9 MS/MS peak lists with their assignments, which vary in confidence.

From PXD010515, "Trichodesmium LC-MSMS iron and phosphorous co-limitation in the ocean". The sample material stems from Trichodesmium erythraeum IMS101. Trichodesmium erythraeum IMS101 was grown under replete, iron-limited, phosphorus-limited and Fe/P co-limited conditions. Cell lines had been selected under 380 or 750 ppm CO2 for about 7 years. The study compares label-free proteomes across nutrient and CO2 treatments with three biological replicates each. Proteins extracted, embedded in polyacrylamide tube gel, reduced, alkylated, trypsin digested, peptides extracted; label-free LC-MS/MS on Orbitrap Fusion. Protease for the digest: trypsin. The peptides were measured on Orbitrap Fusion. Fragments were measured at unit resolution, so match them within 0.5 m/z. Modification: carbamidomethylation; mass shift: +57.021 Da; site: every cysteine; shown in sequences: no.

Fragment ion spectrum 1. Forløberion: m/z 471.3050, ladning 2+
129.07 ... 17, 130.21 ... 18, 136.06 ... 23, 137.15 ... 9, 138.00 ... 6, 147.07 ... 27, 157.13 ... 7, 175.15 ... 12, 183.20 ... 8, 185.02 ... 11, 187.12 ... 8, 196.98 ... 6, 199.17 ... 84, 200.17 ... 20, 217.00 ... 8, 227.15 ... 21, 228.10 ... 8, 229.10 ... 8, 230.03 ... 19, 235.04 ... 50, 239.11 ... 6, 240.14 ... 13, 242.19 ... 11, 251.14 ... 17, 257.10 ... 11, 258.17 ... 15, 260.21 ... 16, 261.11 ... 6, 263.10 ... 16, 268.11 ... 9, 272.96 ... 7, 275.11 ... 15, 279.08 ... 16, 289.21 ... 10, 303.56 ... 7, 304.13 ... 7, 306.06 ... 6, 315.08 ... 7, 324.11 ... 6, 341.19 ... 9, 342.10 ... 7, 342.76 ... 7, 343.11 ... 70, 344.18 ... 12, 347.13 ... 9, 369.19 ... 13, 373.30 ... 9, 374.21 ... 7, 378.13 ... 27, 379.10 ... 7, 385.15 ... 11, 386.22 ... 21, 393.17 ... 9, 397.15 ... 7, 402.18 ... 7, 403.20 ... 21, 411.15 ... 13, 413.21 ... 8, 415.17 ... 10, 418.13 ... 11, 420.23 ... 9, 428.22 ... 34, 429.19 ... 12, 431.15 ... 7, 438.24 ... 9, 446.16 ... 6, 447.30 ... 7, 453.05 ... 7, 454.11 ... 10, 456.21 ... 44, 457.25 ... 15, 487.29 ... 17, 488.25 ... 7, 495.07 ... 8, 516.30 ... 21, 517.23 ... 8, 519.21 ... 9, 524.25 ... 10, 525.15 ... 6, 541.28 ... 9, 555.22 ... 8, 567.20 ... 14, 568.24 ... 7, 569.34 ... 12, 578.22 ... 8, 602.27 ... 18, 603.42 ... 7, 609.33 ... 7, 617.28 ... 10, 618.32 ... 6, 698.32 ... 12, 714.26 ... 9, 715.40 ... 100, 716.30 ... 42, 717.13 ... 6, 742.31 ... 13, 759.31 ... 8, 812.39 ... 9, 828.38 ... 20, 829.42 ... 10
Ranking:
1. IILDNLLK: 0.98
Calculated mass: 940.5957 Da | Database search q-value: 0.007 | Protein match: Probable nicotinate-nucleotide pyrophosphorylase [carboxylating] (Tery_4352, Q10WN0)
Interpreted peaks:
129.07	y_1-H2O
147.07	y_1
199.17	a_2
227.15	b_2
242.19	y_2-H2O
260.21	y_2
373.30	y_3
487.29	y_4
488.25	y_4 M+1
569.34	b_5
602.27	y_5
603.42	y_5 M+1
715.40	y_6
716.30	y_6 M+1

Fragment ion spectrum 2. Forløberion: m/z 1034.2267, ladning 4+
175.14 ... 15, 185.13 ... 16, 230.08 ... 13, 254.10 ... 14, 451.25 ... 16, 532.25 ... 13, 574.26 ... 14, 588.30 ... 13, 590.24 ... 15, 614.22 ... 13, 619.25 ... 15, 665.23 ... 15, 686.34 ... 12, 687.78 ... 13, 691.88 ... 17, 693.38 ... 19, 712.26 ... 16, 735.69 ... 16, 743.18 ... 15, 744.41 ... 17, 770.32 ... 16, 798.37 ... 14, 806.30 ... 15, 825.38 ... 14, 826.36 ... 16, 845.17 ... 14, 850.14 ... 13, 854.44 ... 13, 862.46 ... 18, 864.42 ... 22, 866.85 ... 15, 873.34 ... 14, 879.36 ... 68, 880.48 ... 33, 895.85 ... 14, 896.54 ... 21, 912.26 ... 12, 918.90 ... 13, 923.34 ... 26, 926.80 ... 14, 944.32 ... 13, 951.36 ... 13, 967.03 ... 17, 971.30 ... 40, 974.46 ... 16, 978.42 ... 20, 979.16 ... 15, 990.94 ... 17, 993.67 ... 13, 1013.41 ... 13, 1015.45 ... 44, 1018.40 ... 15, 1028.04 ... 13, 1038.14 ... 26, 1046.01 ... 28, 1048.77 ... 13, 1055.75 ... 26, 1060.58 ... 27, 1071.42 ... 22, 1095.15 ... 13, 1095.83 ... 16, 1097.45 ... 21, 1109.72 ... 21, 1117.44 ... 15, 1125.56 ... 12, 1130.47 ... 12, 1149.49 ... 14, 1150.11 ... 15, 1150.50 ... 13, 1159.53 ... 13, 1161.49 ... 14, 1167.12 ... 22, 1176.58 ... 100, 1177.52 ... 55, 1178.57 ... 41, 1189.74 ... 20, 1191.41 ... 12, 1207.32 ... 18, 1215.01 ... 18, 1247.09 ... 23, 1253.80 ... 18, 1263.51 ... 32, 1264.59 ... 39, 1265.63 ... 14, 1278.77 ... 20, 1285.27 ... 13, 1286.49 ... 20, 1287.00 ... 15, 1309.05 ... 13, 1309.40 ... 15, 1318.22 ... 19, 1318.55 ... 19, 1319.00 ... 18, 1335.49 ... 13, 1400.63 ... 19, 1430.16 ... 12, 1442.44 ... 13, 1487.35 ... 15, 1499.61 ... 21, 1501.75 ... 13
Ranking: not identified

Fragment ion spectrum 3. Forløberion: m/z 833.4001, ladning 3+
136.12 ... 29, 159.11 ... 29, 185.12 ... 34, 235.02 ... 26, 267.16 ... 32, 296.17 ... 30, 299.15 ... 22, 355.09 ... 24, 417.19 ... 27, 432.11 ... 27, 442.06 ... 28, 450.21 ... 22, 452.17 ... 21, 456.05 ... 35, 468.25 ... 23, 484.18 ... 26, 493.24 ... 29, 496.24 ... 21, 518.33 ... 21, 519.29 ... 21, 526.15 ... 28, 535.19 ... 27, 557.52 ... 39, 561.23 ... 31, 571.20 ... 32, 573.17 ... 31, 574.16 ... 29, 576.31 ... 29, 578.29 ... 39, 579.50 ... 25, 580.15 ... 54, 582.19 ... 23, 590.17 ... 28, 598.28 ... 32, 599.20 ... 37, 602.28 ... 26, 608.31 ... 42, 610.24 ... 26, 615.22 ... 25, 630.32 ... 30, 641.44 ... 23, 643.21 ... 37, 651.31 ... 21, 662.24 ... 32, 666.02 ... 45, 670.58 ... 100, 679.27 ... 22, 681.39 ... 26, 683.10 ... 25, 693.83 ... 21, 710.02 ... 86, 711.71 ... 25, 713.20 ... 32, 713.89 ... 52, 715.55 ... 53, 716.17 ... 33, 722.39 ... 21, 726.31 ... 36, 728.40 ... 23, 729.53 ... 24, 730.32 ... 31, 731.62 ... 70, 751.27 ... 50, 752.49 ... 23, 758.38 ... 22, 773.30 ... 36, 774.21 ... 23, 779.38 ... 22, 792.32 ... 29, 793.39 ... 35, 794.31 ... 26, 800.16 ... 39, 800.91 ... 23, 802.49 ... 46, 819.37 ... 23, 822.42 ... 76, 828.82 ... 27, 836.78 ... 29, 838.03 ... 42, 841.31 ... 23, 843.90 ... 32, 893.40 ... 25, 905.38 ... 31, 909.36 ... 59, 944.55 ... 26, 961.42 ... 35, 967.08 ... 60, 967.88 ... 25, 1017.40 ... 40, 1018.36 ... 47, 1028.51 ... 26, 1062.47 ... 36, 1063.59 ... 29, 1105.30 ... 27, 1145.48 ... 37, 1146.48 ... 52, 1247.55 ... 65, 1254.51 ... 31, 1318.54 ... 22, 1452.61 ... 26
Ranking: not identified

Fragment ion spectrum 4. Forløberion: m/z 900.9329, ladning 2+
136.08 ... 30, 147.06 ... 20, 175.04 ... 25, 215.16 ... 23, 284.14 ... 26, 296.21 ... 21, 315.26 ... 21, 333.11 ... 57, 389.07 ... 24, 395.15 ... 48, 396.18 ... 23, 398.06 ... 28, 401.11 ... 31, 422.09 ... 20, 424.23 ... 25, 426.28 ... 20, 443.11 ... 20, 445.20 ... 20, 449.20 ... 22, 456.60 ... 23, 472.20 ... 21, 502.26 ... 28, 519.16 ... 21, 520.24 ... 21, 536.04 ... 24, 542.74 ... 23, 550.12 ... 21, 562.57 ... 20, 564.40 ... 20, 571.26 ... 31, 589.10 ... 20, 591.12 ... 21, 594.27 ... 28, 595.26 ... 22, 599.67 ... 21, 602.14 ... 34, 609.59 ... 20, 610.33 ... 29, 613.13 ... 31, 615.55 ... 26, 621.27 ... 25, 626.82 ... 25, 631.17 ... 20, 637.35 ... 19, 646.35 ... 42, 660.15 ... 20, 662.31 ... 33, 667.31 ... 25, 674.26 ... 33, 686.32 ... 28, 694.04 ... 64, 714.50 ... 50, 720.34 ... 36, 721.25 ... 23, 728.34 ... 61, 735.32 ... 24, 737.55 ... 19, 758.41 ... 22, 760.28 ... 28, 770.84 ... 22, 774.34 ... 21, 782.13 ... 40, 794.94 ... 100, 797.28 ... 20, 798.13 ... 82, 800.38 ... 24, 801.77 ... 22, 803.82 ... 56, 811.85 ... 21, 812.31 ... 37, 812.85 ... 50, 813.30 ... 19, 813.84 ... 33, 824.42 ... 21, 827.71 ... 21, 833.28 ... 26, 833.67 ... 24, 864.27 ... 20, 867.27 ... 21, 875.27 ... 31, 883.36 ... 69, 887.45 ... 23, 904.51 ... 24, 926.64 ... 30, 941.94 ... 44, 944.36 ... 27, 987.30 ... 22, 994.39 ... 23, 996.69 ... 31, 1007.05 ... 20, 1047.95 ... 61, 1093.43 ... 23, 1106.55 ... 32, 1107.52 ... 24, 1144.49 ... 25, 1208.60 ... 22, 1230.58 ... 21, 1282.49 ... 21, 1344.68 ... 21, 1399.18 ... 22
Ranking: unassigned

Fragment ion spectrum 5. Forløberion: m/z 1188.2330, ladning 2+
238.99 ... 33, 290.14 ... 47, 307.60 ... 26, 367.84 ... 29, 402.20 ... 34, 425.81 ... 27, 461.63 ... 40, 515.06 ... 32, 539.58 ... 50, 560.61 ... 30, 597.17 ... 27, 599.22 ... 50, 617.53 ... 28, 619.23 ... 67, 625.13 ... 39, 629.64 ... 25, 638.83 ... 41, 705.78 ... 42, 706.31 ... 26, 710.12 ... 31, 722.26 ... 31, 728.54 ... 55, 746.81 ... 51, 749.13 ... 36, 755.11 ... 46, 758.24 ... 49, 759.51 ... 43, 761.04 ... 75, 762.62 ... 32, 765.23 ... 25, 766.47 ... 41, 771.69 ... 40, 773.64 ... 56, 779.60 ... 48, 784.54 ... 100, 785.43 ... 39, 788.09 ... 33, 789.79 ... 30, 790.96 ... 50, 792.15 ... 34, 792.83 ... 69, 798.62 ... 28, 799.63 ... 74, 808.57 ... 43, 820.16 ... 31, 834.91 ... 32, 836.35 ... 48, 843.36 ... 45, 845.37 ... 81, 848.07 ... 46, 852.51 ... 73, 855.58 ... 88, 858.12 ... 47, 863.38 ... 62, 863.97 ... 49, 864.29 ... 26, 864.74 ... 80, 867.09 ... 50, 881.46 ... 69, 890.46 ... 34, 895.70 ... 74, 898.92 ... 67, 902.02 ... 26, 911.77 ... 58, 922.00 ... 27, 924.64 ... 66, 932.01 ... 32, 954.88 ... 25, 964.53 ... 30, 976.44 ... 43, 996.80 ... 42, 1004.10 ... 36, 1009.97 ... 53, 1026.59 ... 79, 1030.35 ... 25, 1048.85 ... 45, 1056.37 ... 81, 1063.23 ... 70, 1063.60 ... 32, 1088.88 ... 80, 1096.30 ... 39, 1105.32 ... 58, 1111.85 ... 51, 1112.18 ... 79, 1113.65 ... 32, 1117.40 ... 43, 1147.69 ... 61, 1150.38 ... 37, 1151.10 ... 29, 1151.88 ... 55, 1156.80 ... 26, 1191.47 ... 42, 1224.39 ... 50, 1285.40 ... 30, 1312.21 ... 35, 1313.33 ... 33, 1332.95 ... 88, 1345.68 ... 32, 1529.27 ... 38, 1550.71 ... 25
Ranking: unidentified

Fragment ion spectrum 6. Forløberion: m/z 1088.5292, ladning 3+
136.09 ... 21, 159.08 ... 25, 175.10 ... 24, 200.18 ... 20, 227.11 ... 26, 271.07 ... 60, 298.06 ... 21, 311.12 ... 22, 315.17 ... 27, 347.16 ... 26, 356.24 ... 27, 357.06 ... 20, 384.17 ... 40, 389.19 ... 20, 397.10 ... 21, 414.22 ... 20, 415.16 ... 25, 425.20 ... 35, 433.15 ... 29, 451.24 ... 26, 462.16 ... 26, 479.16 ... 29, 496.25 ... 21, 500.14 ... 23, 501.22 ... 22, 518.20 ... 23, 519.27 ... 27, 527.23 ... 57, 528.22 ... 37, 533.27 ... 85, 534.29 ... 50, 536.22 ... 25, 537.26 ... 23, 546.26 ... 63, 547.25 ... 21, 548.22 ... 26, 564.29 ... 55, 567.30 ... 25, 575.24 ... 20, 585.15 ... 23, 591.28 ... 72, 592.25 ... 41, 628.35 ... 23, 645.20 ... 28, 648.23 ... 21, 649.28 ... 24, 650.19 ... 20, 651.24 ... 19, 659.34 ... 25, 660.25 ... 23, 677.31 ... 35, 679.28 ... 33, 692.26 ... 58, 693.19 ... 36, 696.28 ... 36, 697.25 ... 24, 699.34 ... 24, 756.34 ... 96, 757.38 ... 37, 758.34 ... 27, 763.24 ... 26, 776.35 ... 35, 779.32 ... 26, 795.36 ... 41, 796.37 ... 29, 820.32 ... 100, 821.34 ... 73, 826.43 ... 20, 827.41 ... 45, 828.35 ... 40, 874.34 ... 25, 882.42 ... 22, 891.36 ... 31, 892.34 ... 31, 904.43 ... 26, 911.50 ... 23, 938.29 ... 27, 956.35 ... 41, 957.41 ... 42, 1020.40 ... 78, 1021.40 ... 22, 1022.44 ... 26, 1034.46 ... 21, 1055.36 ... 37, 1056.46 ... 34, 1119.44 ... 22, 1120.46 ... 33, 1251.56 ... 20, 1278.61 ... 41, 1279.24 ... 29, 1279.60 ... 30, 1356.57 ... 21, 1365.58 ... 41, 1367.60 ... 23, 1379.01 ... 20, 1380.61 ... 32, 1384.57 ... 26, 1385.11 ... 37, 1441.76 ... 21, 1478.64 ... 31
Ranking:
1. EGYTLIVPVNNAAEVWQM[Oxidation]LVEAGATPM[Oxidation]GDR: 0.90
Calculated mass: 3262.5639 Da | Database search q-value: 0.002 | Protein match: Glycine cleavage T protein (Aminomethyl transferase) (Tery_4696, Q10VR5)
Interpreted peaks:
136.09	imm. Y
159.08	imm. W
175.10	y_1
347.16	y_3
433.15	b_4-H2O
451.24	b_4
536.22	a_5
546.26	b_5-H2O
547.25	b_5-H2O M+1
564.29	b_5
591.28	y_5
649.28	a_6
659.34	b_6-H2O
677.31	b_6
692.26	y_6
763.24	y_7
776.35	b_7
820.32	y_8
874.34	y_9-NH3
891.36	y_9
1020.40	y_10
1021.40	y_10 M+1
1119.44	y_11
1251.56	b_23^2
1478.64	b_28-H2O^2

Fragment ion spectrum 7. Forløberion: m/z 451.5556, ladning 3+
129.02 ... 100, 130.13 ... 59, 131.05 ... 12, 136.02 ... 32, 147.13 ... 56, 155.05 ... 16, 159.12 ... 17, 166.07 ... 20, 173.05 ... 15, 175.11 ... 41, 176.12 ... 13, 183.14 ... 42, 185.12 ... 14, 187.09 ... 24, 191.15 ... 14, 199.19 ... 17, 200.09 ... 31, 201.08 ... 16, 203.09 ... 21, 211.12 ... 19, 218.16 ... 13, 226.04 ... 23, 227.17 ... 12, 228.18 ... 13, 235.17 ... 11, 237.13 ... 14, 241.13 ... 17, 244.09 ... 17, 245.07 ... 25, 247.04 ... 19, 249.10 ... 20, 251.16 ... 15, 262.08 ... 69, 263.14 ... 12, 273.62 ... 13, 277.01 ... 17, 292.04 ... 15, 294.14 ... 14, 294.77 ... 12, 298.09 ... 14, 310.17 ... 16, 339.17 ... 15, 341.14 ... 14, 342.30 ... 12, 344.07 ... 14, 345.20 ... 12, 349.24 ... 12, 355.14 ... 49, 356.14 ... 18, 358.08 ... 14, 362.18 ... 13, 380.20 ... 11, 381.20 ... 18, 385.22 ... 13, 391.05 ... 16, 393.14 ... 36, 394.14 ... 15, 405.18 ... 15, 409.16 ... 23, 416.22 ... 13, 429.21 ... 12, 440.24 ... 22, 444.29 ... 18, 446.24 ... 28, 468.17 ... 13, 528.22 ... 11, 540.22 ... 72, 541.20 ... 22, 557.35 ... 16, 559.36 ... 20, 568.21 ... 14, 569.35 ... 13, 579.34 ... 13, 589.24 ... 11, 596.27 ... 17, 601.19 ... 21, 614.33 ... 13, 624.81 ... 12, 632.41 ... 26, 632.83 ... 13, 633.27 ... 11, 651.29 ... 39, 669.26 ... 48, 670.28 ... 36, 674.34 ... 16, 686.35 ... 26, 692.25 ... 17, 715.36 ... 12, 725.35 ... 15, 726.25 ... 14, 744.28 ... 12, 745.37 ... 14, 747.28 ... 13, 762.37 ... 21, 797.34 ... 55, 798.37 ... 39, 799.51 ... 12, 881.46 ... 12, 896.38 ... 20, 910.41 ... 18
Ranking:
1. AQENLKEFMDK: 0.98
Calculated mass: 1351.6442 Da | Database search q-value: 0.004 | Protein match: DSBA oxidoreductase (Tery_2607, Q111M2)
Interpreted peaks:
129.02	y_1-H2O
147.13	y_1
200.09	b_2
244.09	y_2-H2O
245.07	y_2-NH3
262.08	y_2
393.14	y_3
540.22	y_4
541.20	y_4 M+1
669.26	y_5
797.34	y_6
910.41	y_7

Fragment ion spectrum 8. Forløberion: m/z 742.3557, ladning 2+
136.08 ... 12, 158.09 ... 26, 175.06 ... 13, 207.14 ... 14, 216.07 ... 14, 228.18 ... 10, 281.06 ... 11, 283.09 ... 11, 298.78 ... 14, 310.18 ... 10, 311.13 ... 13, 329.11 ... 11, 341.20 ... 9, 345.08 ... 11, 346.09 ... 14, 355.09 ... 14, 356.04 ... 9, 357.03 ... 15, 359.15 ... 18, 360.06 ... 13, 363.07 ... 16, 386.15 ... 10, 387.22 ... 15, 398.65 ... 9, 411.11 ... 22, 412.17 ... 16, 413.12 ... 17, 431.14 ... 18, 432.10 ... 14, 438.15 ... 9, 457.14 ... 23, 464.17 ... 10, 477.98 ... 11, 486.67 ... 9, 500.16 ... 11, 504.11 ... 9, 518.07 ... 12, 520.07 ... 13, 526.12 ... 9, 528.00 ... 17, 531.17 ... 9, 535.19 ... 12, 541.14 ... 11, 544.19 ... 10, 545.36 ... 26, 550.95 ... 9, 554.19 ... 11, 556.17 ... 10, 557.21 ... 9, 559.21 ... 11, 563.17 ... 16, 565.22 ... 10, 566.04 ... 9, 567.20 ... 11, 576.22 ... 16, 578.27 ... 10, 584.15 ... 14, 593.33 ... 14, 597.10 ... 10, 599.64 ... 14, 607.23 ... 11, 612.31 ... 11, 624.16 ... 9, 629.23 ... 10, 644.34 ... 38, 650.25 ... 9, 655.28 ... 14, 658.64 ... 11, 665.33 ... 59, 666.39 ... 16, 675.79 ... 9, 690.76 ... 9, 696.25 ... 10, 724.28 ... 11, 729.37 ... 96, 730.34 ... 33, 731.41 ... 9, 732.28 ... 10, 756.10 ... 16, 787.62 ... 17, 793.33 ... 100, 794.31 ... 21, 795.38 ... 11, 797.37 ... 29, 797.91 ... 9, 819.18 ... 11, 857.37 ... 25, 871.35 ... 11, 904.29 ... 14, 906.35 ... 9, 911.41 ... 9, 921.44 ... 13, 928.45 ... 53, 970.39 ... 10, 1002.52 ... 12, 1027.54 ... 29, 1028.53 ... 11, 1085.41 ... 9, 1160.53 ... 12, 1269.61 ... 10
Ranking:
1. SFTNLQPAM[Oxidation]M[Oxidation]GVR: 0.80
Interpreted peaks:
175.06	y_1
207.14	a_2
535.19	a_5
545.36	b_5-H2O
563.17	b_5
607.23	y_5-H2O
696.25	y_6
793.33	y_7
794.31	y_7 M+1
921.44	y_8

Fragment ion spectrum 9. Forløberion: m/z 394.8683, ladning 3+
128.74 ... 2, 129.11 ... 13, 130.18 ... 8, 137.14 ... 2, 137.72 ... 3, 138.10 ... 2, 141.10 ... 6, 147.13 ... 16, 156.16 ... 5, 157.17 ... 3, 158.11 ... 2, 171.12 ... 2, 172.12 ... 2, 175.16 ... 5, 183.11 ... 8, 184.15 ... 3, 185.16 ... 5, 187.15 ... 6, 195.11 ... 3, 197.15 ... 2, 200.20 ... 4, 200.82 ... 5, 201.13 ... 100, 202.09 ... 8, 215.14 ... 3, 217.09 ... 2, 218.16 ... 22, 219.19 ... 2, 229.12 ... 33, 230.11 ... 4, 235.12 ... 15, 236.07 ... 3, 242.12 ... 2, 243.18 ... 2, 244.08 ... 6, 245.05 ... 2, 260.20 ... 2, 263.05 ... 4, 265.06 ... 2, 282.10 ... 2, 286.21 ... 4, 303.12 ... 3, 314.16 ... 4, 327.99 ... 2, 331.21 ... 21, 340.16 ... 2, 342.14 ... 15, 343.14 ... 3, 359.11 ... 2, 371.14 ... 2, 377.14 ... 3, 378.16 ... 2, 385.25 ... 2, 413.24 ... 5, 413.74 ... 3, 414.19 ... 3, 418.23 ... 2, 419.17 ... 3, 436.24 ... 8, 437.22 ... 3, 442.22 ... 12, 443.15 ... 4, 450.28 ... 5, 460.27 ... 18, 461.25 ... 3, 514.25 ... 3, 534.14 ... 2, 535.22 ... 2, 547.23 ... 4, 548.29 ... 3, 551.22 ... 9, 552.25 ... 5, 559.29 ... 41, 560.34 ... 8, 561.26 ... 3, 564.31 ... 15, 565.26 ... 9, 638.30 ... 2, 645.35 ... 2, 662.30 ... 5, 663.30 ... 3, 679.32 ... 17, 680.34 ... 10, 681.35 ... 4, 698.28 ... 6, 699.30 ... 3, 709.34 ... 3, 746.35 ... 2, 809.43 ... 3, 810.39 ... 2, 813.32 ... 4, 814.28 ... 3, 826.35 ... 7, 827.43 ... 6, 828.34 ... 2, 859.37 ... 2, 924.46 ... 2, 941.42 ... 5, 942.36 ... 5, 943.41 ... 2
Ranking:
1. LGADFDNFRK: 0.90
Calculated mass: 1181.5829 Da | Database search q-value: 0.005 | Protein match: Protein GrpE (grpE, Q114R5)
Interpreted peaks:
129.11	y_1-H2O
147.13	y_1
171.12	b_2
303.12	y_2
331.21	y_5-H2O^2
450.28	y_3
564.31	y_4
679.32	y_5
826.35	y_6
941.42	y_7